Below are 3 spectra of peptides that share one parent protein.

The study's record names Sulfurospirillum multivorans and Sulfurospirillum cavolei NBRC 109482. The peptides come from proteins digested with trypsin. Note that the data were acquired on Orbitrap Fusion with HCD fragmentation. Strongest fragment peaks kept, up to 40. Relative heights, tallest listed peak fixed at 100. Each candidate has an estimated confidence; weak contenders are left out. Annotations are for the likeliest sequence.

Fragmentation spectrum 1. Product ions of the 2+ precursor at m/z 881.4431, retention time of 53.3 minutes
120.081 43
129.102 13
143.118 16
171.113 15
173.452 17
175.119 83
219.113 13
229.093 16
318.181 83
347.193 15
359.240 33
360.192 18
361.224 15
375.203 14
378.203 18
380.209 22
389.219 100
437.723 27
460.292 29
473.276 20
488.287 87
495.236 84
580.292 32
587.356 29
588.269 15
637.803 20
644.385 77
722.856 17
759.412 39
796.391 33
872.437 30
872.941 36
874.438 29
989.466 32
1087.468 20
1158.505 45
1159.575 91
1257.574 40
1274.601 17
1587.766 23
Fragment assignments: y1 at 175.119, y3 at 359.240, y5 at 644.385, y6 at 759.412, y7 at 874.438, y8 at 989.466, y8++ at 495.236, y10++ at 588.269, y13++ at 722.856, y14++ at 796.391, b2 at 171.113, b3 at 318.181, b4 at 389.219, b5 at 488.287, b6 at 587.356, b12 at 1274.601, b12++ at 637.803, b15 at 1587.766, y9-NH3 at 1087.468, y10-NH3 at 1158.505, b12-NH3 at 1257.574, a2 at 143.118, a4 at 361.224, a5 at 460.292, prec-H2O++ at 872.437, int. FA at 219.113, imm F at 120.081, prec-H2O++ isotope at 872.941
Candidate peptides:
- GIFAVVADDDDREAIR	99%

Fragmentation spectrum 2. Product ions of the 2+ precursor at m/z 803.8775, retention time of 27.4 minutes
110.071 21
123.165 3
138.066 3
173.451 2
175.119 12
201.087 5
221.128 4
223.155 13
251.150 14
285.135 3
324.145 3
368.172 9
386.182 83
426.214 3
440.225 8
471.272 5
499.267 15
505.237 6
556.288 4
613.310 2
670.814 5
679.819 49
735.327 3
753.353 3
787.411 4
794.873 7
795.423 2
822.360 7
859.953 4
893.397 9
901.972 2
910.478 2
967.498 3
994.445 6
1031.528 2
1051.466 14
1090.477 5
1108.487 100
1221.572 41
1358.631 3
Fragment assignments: y1 at 175.119, y4 at 505.237, y6 at 735.327, y7 at 822.360, y8 at 893.397, y9 at 994.445, y10 at 1051.466, y11 at 1108.487, y12 at 1221.572, y13 at 1358.631, y13++ at 679.819, y14++ at 753.353, b3 at 386.182, b4 at 499.267, b5 at 556.288, b6 at 613.310, y11-H2O at 1090.477, y13-H2O++ at 670.814, b3-H2O at 368.172, a2 at 221.128, a4 at 471.272, prec-H2O++ at 794.873, int. HI-CO at 223.155, int. HI at 251.150, int. FH at 285.135, imm H at 110.071
Candidate peptides:
- TFHIGGTASTESQDR	99%

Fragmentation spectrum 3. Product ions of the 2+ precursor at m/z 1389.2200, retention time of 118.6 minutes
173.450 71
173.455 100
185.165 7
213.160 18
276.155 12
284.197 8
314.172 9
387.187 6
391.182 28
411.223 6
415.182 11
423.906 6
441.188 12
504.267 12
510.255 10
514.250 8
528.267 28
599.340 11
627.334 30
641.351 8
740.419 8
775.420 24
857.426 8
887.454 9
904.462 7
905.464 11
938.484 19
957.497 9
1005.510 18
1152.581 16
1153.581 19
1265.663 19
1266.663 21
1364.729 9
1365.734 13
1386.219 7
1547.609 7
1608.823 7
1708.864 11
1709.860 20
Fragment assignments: y2 at 276.155, y3 at 391.182, y4 at 504.267, y7 at 775.420, y8 at 904.462, y9 at 1005.510, y10 at 1152.581, y11 at 1265.663, y12 at 1364.729, y15 at 1708.864, b2 at 213.160, b3 at 284.197, b5 at 528.267, b6 at 627.334, b7 at 740.419, y5-H2O at 599.340, b5-H2O at 510.255, b9-H2O at 938.484, b12-H2O at 1266.663, b15-NH3 at 1608.823, a2 at 185.165, int. LAE at 314.172, int. AEDV at 415.182, y10 isotope at 1153.581, y12 isotope at 1365.734, y15 isotope at 1709.860
Candidate peptides:
- VLAEDVIDTITNEVLFTEGTLIDEK	99%

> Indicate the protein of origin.
DNA-directed RNA polymerase subunit beta' (rpoC, A0AA86AKX5, Sulfurospirillum multivorans).